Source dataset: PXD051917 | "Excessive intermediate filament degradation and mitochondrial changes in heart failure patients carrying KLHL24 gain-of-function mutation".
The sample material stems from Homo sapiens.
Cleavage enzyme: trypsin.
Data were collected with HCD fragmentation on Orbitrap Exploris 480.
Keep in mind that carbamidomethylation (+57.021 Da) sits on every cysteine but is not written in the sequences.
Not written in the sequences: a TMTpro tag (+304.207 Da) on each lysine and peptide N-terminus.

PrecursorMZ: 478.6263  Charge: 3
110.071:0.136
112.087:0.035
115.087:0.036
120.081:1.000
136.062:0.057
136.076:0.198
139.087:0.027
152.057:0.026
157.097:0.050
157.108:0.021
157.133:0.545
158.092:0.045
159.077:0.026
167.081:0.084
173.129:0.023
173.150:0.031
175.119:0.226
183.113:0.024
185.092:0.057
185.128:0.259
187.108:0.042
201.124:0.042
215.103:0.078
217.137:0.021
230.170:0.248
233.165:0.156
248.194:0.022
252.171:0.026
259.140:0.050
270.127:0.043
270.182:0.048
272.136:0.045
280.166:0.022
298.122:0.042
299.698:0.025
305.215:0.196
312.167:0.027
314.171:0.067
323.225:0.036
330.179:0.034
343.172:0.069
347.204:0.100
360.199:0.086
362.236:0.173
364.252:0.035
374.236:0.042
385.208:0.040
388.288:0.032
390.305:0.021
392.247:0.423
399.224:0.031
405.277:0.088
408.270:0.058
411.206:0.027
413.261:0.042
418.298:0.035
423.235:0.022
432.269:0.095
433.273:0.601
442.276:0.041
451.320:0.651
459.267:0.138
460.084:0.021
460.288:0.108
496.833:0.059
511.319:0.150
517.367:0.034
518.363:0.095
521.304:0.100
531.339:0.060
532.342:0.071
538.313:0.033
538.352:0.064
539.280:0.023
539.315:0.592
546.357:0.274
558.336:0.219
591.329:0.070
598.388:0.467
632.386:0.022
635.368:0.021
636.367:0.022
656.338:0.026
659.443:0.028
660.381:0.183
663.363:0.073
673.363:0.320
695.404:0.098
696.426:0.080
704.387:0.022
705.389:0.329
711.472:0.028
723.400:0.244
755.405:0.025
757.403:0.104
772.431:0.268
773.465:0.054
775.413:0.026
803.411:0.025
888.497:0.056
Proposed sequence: SFPSIFK
Probability correct: 95%
Other contenders: n/a
Error: -0.3 ppm
Backbone bonds with an ion: 6 of 6
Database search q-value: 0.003
Species: Homo sapiens
Neutral mass: 1432.857 Da
Order not fixed by the main ion series: none
Matched peaks:
imm(F)	120.08
y1	451.32
b2	539.32
y2	598.39
b1	392.25
b4-H2O	705.39
b4	723.40
whole tag	305.22
a2	511.32
b2-H2O	521.30
a4	695.40
a1	364.25
y3	711.47
y2 2+	299.70
b3	636.37